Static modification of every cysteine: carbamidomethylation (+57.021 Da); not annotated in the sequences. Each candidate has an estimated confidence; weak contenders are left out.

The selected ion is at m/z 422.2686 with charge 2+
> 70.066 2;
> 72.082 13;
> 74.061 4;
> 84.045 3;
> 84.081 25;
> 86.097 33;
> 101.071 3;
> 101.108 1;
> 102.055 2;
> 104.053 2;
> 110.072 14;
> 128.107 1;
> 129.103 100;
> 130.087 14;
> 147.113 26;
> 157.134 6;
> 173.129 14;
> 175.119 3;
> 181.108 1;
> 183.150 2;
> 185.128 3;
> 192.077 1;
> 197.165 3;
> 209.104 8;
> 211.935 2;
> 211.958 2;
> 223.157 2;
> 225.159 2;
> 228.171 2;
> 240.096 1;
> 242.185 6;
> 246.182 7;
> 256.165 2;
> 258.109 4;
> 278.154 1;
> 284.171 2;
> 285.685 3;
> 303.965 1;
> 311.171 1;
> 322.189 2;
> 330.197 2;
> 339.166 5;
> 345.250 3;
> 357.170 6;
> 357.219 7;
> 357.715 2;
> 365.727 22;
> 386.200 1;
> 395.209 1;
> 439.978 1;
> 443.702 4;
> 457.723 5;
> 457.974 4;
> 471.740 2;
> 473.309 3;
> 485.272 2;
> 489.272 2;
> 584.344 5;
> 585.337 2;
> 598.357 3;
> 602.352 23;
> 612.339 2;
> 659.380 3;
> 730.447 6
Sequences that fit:
#1 LKEQVVK (0.99)
Modified residues: none; Error: +0.1 ppm; Intensity explained: 69%; Backbone bonds with an ion: 6 of 6; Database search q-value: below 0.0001; From protein: Aldo-keto reductase family 1 member B1 (Akr1b1, P45376); Position in protein: 63-69; Residues whose order the peaks leave open: none
Labelled peaks: y1 147.11, y2 246.18, y3 345.25, y4 473.31, y5 602.35, y6 730.45, y6²⁺ 365.73, b2 242.19, b5 598.36, y1-H2O 129.10, y1-NH3 130.09, y2-H2O 228.17, y5-H2O 584.34, b2-NH3 225.16, internal KEQV 485.27, immonium V 72.08, immonium E-H2O 84.05, immonium K-NH3 84.08, immonium L/I 86.10, immonium Q 101.07, immonium K 101.11, immonium E 102.06

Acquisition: The sample material stems from Mus musculus. Proteins were proteolysed with trypsin. Fragmentation by HCD; spectra measured on Q Exactive HF.